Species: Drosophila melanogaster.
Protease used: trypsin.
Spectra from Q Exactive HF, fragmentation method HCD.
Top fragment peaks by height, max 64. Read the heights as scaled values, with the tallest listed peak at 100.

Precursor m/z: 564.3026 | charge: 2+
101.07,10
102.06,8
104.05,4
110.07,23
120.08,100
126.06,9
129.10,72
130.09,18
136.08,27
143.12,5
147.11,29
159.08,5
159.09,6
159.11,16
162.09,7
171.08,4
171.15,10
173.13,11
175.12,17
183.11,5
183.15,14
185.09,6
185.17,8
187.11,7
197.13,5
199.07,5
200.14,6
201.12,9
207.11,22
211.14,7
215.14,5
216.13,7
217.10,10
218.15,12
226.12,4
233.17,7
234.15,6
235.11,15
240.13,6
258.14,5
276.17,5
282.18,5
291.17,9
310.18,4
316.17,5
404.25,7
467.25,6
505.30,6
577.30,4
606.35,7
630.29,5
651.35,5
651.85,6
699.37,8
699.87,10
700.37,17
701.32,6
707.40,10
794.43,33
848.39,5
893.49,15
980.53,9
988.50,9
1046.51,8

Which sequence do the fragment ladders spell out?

Neutral precursor mass: 1126.591 Da, from m/z 564.3026 at charge 2+.

y ladder as read from the C-terminus, with water plus a proton (19.018) as the base:
y1 147.11: +128.09 = K
y2 234.15: +87.04 = S
y3 291.17: +57.02 = G
y4 404.25: +113.08 = L/I
y5 505.30: +101.05 = T
y6 606.35: +101.05 = T
y7 707.40: +101.05 = T
y8 794.43: +87.03 = S
y9 893.49: +99.06 = V
y10 980.53: +87.04 = S
From the end of the y ladder to the whole peptide (MH+): 147.07 = F

Result: FSVSTTTLGSK, 1126.587 Da (calculated). The ladders do not distinguish L from I.

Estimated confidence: 99%
Fragment ions: 147.11 y1, 234.15 y2, 291.17 y3, 404.25 y4, 505.30 y5, 606.35 y6, 707.40 y7, 794.43 y8, 893.49 y9, 980.53 y10, 235.11 b2, 129.10 y1-18, 130.09 y1-17, 216.13 y2-18, 217.10 b2-18, 316.17 b3-18, 207.11 a2, 159.11 int(SV-28), 187.11 int(SV), 197.13 int(TL-18), 215.14 int(TL), 240.13 int(LGS-18), 258.14 int(LGS), 120.08 imm. F